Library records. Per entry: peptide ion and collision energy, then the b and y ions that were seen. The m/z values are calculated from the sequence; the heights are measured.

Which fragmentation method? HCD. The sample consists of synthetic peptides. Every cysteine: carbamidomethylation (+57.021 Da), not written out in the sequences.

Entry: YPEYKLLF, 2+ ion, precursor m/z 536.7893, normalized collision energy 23
455.258[1000] y7(2+)
166.086[550] y1
909.508[340] y7
812.455[230] y6
907.492[180] b7
454.250[150] b7(2+)
261.123[110] b2
683.413[80] y5
794.408[60] b6
279.170[50] y2
390.166[50] b3
520.349[30] y4
681.324[30] b5

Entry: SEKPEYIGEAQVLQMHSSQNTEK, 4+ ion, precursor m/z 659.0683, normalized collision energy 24
893.923[1000] y16(2+)
701.343[670] y12(2+)
734.336[650] b6
651.809[630] y11(2+)
800.891[620] y14(2+)
765.372[510] y13(2+)
847.420[240] b7
865.412[140] y15(2+)
595.267[120] y10(2+)
904.441[110] b8
517.245[100] b9(2+)
1033.484[100] b9
793.369[90] y7
552.764[80] b10(2+)
666.328[80] b12(2+)
353.672[70] y6(2+)
367.671[70] b6(2+)
534.263[70] y14(3+)
616.793[70] b11(2+)
930.428[70] y8
147.113[60] y1
217.082[60] b2
510.584[60] y13(3+)
571.272[60] b5
706.337[60] y6
452.724[40] b8(2+)

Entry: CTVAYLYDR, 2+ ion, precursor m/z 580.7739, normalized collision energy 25
800.394[1000] y6
899.462[800] y7
729.357[640] y5
262.086[440] b2
566.293[350] y4
361.154[290] b3
453.209[210] y3
432.191[190] b4
1000.510[90] y8
175.119[80] y1
290.146[50] y2
595.254[40] b5
708.339[20] b6

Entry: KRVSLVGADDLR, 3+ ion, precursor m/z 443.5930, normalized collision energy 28
646.315[1000] y6
288.203[380] y2
584.388[310] b5
518.257[260] y4
342.232[180] b6(2+)
521.288[130] b10(2+)
589.294[130] y5
683.456[110] b6
292.698[90] b5(2+)
403.230[90] y3
745.384[80] y7
373.196[50] y7(2+)
740.478[40] b7
175.119[30] y1
295.151[30] y5(2+)
323.661[30] y6(2+)
370.742[30] b7(2+)
463.775[30] b9(2+)
471.304[30] b4
384.272[20] b3
406.261[20] b8(2+)
285.203[10] b2
600.838[10] y11(2+)

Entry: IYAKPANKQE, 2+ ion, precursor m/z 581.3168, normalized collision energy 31
686.347[1000] y6
277.155[450] b2
885.479[430] y8
886.515[340] b8
524.775[240] y9(2+)
348.192[150] b3
814.442[150] y7
507.790[120] b9(2+)
443.243[100] y8(2+)
276.119[90] y2

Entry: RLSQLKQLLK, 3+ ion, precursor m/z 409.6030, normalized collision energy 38
485.283[1000] b4
598.367[790] b5
147.113[730] y1
427.764[690] b7(2+)
726.462[560] b6
357.224[470] b3
484.306[320] b8(2+)
260.197[290] y2
270.192[260] b2
373.281[120] y3
501.340[100] y4
629.434[90] y5
854.521[80] b7
363.735[50] b6(2+)
742.519[20] y6
967.605[20] b8
243.145[10] b4(2+)

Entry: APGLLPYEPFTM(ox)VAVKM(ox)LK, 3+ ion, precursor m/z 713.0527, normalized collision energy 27
843.436[1000] y14(2+)
713.378[650] y12(2+)
452.287[310] b5
899.978[240] y15(2+)
339.203[210] b4
268.167[150] y4(2+)
648.856[150] y11(2+)
985.031[100] y17(2+)
226.119[80] b3
1296.705[80] y11
705.433[70] y6
841.445[70] b8
169.097[40] b2
535.327[40] y4
634.396[40] y5
794.909[40] y13(2+)
804.501[40] y7
147.113[20] y1
476.272[20] y8(2+)
526.796[20] y9(2+)
600.330[20] y10(2+)
951.537[20] y8
1085.567[20] b10
260.197[10] y2
407.232[10] y3